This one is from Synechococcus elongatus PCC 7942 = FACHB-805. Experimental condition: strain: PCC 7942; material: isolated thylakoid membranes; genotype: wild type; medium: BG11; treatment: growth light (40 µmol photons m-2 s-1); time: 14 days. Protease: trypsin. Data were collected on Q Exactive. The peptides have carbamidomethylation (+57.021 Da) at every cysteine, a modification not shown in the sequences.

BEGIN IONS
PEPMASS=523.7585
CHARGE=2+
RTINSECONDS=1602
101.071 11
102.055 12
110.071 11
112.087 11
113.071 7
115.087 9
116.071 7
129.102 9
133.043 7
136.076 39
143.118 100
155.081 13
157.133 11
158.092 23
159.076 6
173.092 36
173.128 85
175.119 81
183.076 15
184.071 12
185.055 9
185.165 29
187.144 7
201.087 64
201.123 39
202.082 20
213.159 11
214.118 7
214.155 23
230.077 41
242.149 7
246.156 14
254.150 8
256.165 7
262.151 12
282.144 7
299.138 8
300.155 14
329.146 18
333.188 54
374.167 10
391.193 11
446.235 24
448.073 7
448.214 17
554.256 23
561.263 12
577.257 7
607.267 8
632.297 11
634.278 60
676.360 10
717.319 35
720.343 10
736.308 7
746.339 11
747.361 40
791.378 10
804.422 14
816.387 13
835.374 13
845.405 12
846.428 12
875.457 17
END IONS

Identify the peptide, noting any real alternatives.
{"EAVIGEDGTR": "99%"}

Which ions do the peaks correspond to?
m/z 175.119: y1
m/z 333.188: y3
m/z 448.214: y4
m/z 577.257: y5
m/z 634.278: y6
m/z 747.361: y7
m/z 846.428: y8
m/z 201.087: b2
m/z 300.155: b3
m/z 158.092: y1-NH3
m/z 183.076: b2-H2O
m/z 282.144: b3-H2O
m/z 102.055: a1
m/z 173.092: a2
m/z 112.087: immonium R-NH3
Probably mixed in: SIVNADAEAR, charge 2, m/z 523.27; its peaks: b2 201.123, y2 246.156, y4 446.235, y5 561.263, y6 632.297, y7 746.339, y8 845.405